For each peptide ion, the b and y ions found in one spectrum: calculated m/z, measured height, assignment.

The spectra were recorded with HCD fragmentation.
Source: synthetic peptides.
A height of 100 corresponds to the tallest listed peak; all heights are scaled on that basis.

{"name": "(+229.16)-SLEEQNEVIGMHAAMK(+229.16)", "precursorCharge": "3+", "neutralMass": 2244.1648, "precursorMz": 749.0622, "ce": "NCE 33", "data": [[1459.730,15,"b11"],[1328.690,18,"b10"],[1271.668,15,"b9"],[1186.664,3,"y9"],[1158.584,33,"b8"],[1087.595,15,"y8"],[1059.516,42,"b7"],[974.511,36,"y7"],[930.473,12,"b6"],[917.490,9,"y6"],[869.935,12,"b14(2+)"],[834.417,21,"b13(2+)"],[816.430,30,"b5"],[798.898,24,"b12(2+)"],[786.449,45,"y5"],[688.371,21,"b4"],[649.390,100,"y4"],[593.836,9,"y9(2+)"],[578.353,88,"y3"],[559.329,24,"b3"],[544.301,21,"y8(2+)"],[507.316,36,"y2"],[487.759,30,"y7(2+)"],[459.249,9,"y6(2+)"],[430.286,12,"b2"],[393.728,64,"y5(2+)"],[376.276,33,"y1"],[317.202,6,"b1"]]}

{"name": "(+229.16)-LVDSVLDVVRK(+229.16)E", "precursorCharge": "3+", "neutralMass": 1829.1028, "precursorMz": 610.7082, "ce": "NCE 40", "data": [[1070.630,11,"b8"],[974.583,7,"y6"],[971.561,32,"b7"],[856.534,8,"b6"],[744.435,32,"y11(2+)"],[743.450,39,"b5"],[694.901,7,"y10(2+)"],[644.382,50,"b4"],[637.388,47,"y9(2+)"],[557.350,43,"b3"],[505.318,17,"y2"],[487.795,7,"y6(2+)"],[442.323,16,"b2"],[430.282,100,"y5(2+)"],[343.254,37,"b1"]]}

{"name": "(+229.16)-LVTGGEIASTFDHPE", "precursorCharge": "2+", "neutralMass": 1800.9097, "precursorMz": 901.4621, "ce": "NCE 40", "data": [[1420.752,7,"b12"],[1158.657,4,"b10"],[1057.609,8,"b9"],[970.577,21,"b8"],[899.540,31,"b7"],[786.456,100,"b6"],[657.413,16,"b5"],[600.392,11,"b4"],[543.370,19,"b3"],[497.199,2,"y4"],[442.323,40,"b2"],[382.172,9,"y3"],[343.254,57,"b1"],[245.113,63,"y2"],[148.060,4,"y1"]]}

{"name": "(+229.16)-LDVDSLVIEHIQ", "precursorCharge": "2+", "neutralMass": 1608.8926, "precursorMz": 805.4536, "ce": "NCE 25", "data": [[1213.688,34,"b9"],[1084.645,13,"b8"],[971.561,20,"b7"],[938.531,7,"y8"],[872.493,9,"b6"],[759.409,3,"b5"],[732.419,83,"b11(2+)"],[675.877,100,"b10(2+)"],[672.377,11,"b4"],[639.346,8,"y5"],[526.262,12,"y4"],[458.281,10,"b2"],[397.219,25,"y3"],[343.254,4,"b1"],[260.160,9,"y2"],[147.076,3,"y1"]]}

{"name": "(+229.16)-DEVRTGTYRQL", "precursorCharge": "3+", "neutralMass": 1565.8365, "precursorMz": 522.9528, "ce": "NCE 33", "data": [[838.442,8,"y7"],[737.394,6,"y6"],[680.373,2,"y5"],[654.349,6,"b9(2+)"],[611.831,13,"y10(2+)"],[579.325,5,"y4"],[576.298,11,"b8(2+)"],[573.308,6,"b3"],[547.309,100,"y9(2+)"],[497.775,2,"y8(2+)"],[494.767,10,"b7(2+)"],[474.240,63,"b2"],[444.243,1,"b6(2+)"],[416.262,2,"y3"],[415.732,2,"b5(2+)"],[365.208,15,"b4(2+)"],[345.197,14,"b1"],[260.160,2,"y2"],[132.102,3,"y1"]]}

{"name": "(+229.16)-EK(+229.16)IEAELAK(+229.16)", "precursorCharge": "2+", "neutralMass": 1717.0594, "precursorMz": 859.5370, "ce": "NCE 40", "data": [[1359.861,11,"y8"],[1342.798,28,"b8"],[1271.761,40,"b7"],[1158.677,97,"b6"],[1029.635,43,"b5"],[1002.603,33,"y7"],[958.597,79,"b4"],[889.519,35,"y6"],[829.555,41,"b3"],[760.477,41,"y5"],[716.471,89,"b2"],[689.440,22,"y4"],[680.434,23,"y8(2+)"],[636.384,7,"b7(2+)"],[579.842,21,"b6(2+)"],[560.397,44,"y3"],[515.321,7,"b5(2+)"],[479.802,10,"b4(2+)"],[447.313,58,"y2"],[376.276,100,"y1"],[359.213,38,"b1"]]}

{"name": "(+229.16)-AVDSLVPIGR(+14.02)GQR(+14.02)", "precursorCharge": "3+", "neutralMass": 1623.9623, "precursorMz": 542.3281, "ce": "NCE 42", "data": [[1225.701,1,"y11"],[911.540,1,"b7"],[910.558,1,"y8"],[814.487,15,"b6"],[811.490,13,"y7"],[718.925,2,"b12(2+)"],[715.419,53,"b5"],[714.437,4,"y6"],[662.888,7,"y12(2+)"],[654.896,2,"b11(2+)"],[626.385,2,"b10(2+)"],[613.354,7,"y11(2+)"],[602.335,100,"b4"],[601.353,5,"y5"],[555.841,45,"y10(2+)"],[544.331,3,"y4"],[515.303,58,"b3"],[512.325,2,"y9(2+)"],[455.783,6,"y8(2+)"],[406.248,23,"y7(2+)"],[400.276,13,"b2"],[374.215,11,"y3"],[317.193,3,"y2"],[301.207,21,"b1"],[301.180,3,"y5(2+)"],[272.669,2,"y4(2+)"],[189.135,42,"y1"]]}

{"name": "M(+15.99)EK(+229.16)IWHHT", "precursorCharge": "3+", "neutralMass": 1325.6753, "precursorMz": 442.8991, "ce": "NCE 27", "data": [[693.347,50,"y5"],[634.343,25,"b3"],[604.316,38,"b7(2+)"],[590.327,54,"y7(2+)"],[580.263,45,"y4"],[535.786,22,"b6(2+)"],[525.806,54,"y6(2+)"],[467.257,23,"b5(2+)"],[394.183,49,"y3"],[317.675,93,"b3(2+)"],[257.124,63,"y2"],[120.066,100,"y1"]]}

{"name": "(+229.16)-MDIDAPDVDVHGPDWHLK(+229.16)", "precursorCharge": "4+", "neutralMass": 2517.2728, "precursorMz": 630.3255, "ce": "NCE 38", "data": [[1300.629,5,"b10"],[1218.658,2,"y8"],[1201.561,13,"b9"],[1086.534,1,"b8"],[1081.599,12,"y7"],[1024.578,7,"y6"],[987.465,18,"b7"],[946.938,2,"b15(2+)"],[927.525,3,"y5"],[872.454,8,"y13(2+)"],[853.898,11,"b14(2+)"],[823.928,8,"y12(2+)"],[812.498,11,"y4"],[775.386,55,"b5"],[766.415,8,"y11(2+)"],[747.858,3,"b12(2+)"],[719.348,4,"b11(2+)"],[716.880,14,"y10(2+)"],[704.349,100,"b4"],[659.367,12,"y9(2+)"],[626.419,23,"y3"],[609.833,41,"y8(2+)"],[589.322,18,"b3"],[581.972,7,"y13(3+)"],[541.303,37,"y7(2+)"],[512.792,11,"y6(2+)"],[511.279,4,"y11(3+)"],[489.360,78,"y2"],[476.238,35,"b2"],[464.266,1,"y5(2+)"],[439.914,2,"y9(3+)"],[406.891,11,"y8(3+)"],[406.753,21,"y4(2+)"],[376.276,58,"y1"],[361.211,6,"b1"],[313.713,29,"y3(2+)"]]}